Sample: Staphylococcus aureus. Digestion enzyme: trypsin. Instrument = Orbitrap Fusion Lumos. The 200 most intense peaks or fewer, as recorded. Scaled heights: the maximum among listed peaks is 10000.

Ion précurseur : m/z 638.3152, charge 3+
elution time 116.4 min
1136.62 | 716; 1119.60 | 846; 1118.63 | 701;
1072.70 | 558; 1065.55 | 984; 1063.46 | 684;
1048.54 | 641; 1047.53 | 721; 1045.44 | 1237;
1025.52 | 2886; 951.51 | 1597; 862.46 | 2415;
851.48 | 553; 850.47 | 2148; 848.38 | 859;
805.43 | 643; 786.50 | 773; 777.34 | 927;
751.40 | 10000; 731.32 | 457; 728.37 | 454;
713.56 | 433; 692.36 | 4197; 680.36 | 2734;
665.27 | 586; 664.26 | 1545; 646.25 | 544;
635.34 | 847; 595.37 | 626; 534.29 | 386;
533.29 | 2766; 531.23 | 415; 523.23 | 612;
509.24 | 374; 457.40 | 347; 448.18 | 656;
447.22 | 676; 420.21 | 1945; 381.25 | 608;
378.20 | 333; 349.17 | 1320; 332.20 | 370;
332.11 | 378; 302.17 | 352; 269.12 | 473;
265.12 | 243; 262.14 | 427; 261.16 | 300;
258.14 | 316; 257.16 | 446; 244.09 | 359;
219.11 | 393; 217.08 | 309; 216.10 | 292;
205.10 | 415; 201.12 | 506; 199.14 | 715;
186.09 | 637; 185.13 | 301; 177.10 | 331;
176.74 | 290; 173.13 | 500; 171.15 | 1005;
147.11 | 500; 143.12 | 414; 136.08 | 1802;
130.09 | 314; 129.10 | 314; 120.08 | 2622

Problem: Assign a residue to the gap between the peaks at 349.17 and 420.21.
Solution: A gap of 71.04 fits alanine (A), residue mass 71.04.

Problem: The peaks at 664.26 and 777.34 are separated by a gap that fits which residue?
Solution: Difference 113.08, in line with leucine or isoleucine (L/I) (residue mass 113.08).

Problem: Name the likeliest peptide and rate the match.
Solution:
  FGQDTDIANTVAFLASDK | almost certain, 99%

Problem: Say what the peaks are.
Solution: 120.08 (imm(F)), 129.10 (y(1)-H2O), 130.09 (y(1)-NH3), 147.11 (y(1)), 173.13 (internal TV-CO), 177.10 (a(2)), 185.13 (internal IA), 186.09 (internal GQ), 201.12 (internal TV), 205.10 (b(2)), 216.10 (internal NT), 217.08 (internal DT), 219.11 (internal AF), 244.09 (internal QD), 258.14 (y(5)-H2O++), 261.16 (internal FL), 262.14 (y(2)), 332.11 (internal DTD), 332.20 (internal AFL), 349.17 (y(3)), 420.21 (y(4)), 448.18 (b(4)), 533.29 (y(5)), 646.25 (b(6)-H2O), 664.26 (b(6)), 680.36 (y(6)), 751.40 (y(7)), 777.34 (b(7)), 848.38 (b(8)), 850.47 (y(8)), 951.51 (y(9)), 1048.54 (y(10)-NH3), 1063.46 (b(10)), 1065.55 (y(10))
Probable second peptide in the scan: VVISLTYIYGIGTSTAQK (3+, m/z 638.69): 199.14 (b(2)), 534.29 (y(5)), 635.34 (y(6)), 692.36 (y(7)), 862.46 (y(9)), 1025.52 (y(10))